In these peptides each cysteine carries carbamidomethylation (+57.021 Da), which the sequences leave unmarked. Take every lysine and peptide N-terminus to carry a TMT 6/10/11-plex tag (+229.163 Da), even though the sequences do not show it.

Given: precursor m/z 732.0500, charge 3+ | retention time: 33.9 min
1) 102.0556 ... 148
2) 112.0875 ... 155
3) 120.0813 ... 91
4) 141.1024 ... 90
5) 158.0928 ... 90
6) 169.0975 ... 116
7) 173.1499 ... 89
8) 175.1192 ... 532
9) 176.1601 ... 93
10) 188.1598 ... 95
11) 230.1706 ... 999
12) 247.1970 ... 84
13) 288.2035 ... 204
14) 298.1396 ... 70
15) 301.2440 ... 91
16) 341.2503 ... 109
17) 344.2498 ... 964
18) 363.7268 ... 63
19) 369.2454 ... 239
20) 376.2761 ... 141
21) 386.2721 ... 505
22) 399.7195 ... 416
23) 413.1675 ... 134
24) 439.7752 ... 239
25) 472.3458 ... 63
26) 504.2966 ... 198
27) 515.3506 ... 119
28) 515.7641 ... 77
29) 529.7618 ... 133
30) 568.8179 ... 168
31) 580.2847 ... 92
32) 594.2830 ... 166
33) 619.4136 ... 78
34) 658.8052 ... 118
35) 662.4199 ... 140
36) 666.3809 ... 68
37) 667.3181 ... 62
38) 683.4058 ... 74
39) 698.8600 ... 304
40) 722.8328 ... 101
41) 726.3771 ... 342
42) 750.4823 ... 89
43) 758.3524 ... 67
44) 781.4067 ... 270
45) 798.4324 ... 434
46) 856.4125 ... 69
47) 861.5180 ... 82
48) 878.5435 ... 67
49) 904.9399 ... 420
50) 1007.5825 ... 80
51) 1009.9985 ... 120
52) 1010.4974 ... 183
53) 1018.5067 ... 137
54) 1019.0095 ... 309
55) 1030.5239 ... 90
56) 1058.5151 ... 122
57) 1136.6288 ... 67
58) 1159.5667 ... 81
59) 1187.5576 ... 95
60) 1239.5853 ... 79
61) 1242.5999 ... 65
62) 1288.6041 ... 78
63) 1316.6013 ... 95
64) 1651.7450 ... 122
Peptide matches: {"RPAEDMEEEQAFKR": "near certain, 99%"}
Modifications: only the fixed ones; Matched intensity: 68%; Bonds covered: 10 of 13; Organism: Mus musculus; Residues whose order the peaks leave open: A3-E4, M6-E7, F12-K13
Peak labels:
ion	m/z
imm E	102.0556
imm R-NH3	112.0875
imm F	120.0813
PA-CO internal	141.1024
y1-NH3+	158.0928
PA internal	169.0975
y1+	175.1192
intact tag	230.1706
PAE internal	298.1396
b1+	386.2721
b5++	399.7195
PAED internal	413.1675
y5++	439.7752
y6++	504.2966
y2-NH3+	515.3506
b7++	529.7618
y7++	568.8179
b8++	594.2830
b9++	658.8052
y3-NH3+	662.4199
b4-NH3+	666.3809
b4+	683.4058
y9++	698.8600
b10++	722.8328
precursor-NH3+++	726.3771
y4+	750.4823
b11++	758.3524
b5-NH3+	781.4067
b5+	798.4324
y12++	856.4125
y5-NH3+	861.5180
y5+	878.5435
y13++	904.9399
y6+	1007.5825
a7+	1030.5239
b7+	1058.5151
y7+	1136.6288
a8+	1159.5667
b8+	1187.5576
a9+	1288.6041
b9+	1316.6013

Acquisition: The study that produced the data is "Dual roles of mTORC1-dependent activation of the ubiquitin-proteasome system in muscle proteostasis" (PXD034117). The biological material was derived from Mus musculus. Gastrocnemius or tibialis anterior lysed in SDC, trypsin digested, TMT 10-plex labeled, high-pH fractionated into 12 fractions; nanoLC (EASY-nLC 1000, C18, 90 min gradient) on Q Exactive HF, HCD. Conditions of this sample: material: skeletal muscle. enzyme=trypsin. The instrument was Q Exactive HF.